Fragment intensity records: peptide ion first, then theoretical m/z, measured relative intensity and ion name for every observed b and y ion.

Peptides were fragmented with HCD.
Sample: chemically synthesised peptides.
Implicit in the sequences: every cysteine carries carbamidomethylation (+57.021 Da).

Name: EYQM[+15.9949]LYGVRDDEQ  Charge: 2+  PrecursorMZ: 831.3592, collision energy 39
147.076 410 y1
293.113 151 b2
391.146 11 y3
421.172 366 b3
506.173 11 y4
568.207 84 b4
636.290 22 b10 2+
662.274 360 y5
681.291 12 b5
758.325 8 b12 2+
761.342 134 y6
818.364 999 y7
981.427 900 y8
1094.511 510 y9
1241.547 46 y10
1369.605 9 y11

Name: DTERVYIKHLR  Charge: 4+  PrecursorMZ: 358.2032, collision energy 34
144.605 4 y2 2+
175.119 607 y1
213.135 999 y3 2+
217.082 66 b2
222.818 3 y5 3+
251.616 14 b4 2+
277.182 198 y4 2+
288.203 635 y2
301.151 2 b5 2+
310.196 3 y7 3+
333.724 165 y5 2+
362.229 133 y8 3+
405.244 330 y9 3+
415.256 140 y6 2+
425.262 987 y3
438.926 114 y10 3+
464.790 22 y7 2+
502.226 29 b4
542.841 7 y8 2+
553.357 381 y4
601.294 7 b5
607.362 18 y9 2+
666.441 56 y5
829.504 9 y6

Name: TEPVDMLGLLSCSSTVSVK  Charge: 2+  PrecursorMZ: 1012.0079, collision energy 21
147.113 31 y1
231.098 44 b2
246.181 16 y2
333.213 156 y3
427.219 25 b4
432.282 14 y4
533.329 18 y5
542.246 31 b5
620.361 24 y6
673.286 56 b6
707.393 43 y7
786.370 143 b7
843.392 48 b8
867.424 94 y8
896.963 999 y17 2+
954.456 310 y9
956.476 101 b9
961.484 10 y18 2+
1067.540 228 y10
1069.560 96 b10
1156.592 30 b11
1180.624 65 y11
1237.646 310 y12
1316.622 13 b12
1350.730 99 y13
1481.770 38 y14
1596.797 56 y15
1690.803 46 b16
1792.918 24 y17

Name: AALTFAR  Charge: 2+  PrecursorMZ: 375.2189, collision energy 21
143.081 359 b2
175.119 29 y1
246.156 50 y2
247.640 14 y4 2+
256.166 107 b3
304.182 257 y5 2+
339.700 14 y6 2+
357.213 58 b4
393.224 437 y3
494.272 999 y4
607.356 823 y5
678.393 98 y6

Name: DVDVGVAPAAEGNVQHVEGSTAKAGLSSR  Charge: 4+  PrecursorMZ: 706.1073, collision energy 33
175.119 51 y1
215.103 450 b2
330.130 711 b3
359.714 21 y7 2+
429.198 68 b4
467.248 16 y14 3+
486.219 188 b5
489.272 12 y10 2+
517.783 37 y11 2+
519.289 87 y5
582.304 48 y12 2+
585.288 65 b6
590.326 146 y6
599.978 41 y18 3+
631.839 39 y13 2+
642.992 28 y19 3+
656.325 62 b7
666.672 93 y20 3+
690.351 59 y21 3+
700.368 127 y14 2+
718.421 68 y7
722.701 999 y22 3+
746.380 318 y23 3+
753.378 20 b8
764.397 98 y15 2+
789.458 36 y8
798.410 24 y25 3+
813.932 47 y16 2+
824.415 28 b9
870.953 61 y17 2+
899.464 234 y18 2+
963.985 160 y19 2+
977.537 24 y10
999.504 234 y20 2+
1034.559 65 y11
1035.022 203 y21 2+
1083.549 336 y22 2+
1119.067 56 y23 2+
1163.601 106 y12
1262.670 58 y13
1399.729 46 y14
1527.787 22 y15